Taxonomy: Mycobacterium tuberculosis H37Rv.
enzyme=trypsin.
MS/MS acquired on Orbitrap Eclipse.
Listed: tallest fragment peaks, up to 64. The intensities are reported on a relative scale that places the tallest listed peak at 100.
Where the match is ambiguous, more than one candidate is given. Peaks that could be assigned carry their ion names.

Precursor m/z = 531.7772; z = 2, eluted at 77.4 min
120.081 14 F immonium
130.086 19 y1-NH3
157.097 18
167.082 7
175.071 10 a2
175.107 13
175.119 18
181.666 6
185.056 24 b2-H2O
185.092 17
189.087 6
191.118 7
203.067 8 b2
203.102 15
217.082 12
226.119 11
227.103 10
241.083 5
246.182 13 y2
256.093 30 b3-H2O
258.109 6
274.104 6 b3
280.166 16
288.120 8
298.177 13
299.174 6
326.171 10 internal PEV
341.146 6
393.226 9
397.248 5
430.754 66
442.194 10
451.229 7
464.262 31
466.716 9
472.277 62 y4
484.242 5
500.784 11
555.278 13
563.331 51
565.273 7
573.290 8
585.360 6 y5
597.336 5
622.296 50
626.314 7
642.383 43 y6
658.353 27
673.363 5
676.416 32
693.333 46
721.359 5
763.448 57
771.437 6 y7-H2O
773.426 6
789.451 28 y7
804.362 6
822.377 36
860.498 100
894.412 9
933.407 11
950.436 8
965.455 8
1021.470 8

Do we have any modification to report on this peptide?
None to report.

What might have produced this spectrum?
  DSAFGIPEVK (confidence 99%)
Apparently also in the isolation window: TDAATLAQEAGNFER (3+, m/z 531.92): y1 175.119, b2 217.082, b3 288.120, y3 451.229, y4 565.273, b6 573.290, y5 622.296, y6 693.333, y7 822.377, y8 950.436, y9 1021.470